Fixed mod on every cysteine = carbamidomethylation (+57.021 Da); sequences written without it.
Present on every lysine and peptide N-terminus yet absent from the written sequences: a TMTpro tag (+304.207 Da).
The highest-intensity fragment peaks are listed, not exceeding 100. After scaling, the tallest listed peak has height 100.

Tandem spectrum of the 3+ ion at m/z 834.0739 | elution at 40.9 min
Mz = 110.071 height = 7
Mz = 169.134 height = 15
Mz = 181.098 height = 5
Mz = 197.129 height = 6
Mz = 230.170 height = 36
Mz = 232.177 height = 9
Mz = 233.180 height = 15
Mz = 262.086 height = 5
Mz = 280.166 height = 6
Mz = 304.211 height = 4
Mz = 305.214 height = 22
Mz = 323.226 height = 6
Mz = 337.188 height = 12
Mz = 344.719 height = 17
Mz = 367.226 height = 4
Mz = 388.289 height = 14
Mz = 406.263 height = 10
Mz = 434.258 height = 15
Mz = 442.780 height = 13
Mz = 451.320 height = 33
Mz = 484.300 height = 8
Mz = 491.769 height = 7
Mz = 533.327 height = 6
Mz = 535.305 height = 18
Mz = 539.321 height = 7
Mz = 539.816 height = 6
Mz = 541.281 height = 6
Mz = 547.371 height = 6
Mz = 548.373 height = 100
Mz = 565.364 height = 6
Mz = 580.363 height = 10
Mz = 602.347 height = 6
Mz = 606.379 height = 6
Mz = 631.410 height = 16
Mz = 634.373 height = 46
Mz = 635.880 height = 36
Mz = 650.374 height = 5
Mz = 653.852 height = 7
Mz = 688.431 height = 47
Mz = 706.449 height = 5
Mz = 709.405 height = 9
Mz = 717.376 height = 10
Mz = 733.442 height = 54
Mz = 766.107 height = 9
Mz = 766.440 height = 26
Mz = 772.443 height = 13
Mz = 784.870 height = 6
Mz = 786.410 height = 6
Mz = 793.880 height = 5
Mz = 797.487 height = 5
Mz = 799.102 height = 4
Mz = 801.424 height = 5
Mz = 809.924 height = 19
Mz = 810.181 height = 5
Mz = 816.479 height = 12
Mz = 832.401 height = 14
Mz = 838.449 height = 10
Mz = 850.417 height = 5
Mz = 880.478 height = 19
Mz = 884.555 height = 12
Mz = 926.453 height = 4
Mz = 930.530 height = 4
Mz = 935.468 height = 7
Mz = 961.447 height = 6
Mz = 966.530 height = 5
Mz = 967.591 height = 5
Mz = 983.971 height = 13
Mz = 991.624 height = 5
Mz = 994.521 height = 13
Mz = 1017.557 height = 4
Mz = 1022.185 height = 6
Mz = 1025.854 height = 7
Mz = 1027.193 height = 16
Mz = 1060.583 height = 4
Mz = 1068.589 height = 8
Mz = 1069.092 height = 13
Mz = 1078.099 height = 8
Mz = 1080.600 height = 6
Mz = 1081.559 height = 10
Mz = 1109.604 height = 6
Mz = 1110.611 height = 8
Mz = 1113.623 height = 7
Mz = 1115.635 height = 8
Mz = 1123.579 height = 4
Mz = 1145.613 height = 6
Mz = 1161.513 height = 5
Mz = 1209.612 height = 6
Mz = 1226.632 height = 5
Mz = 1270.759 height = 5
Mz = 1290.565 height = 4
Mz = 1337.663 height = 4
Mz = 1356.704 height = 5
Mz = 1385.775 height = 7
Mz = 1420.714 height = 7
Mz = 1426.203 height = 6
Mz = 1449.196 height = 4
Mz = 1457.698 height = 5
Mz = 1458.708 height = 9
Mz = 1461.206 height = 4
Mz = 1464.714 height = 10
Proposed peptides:
1. TEVVM[Oxidation]NSQQT[Phospho]PVGT[Phospho]PK [0.99]
Modifications: oxidation on M5, phosphorylation on T10 and phosphorylation on T14
Molecular formula: C88[13C]14H174N22[15N]4O39P2S
Precursor error: +0.8 ppm
Matched intensity: 44%
Bonds covered: 13 of 15
Protein match: Paralemmin-1 (PALM, O75781)
Protein positions: 132-147
Protein's organism: Homo sapiens
Ions assigned:
ion	m/z
y2	548.373
b4	733.442
y4-H3PO4	688.431
b3	634.373
y1	451.320
intact tag	305.214
b5	880.478
b2	535.305
y4-H3PO4++	344.719
y3-H3PO4	631.410
y6-H3PO4++	442.780
b6	994.521
y6-H3PO4	884.555
b5-CH4SO	816.479
b7	1081.559
b1	406.263
b10-H3PO4	1420.714
y6++	491.769
b8	1209.612
y4	786.410
a3	606.379
b8-CH4SO	1145.613
a6	966.530
b9	1337.663
b7-CH4SO	1017.557

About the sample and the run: The sample was sourced from Homo sapiens. Recorded for this sample: strain: HEC-50B; material: cells; time: 12 days culture; extract: phosphopeptides (Fe-NTA enrichment); mixed conditions: wild type and MAPK14 knockout, 2D monolayer and 3D spheroid; fraction: 4. Enzyme: trypsin. Precursors were fragmented using HCD; instrument: Orbitrap Exploris 480.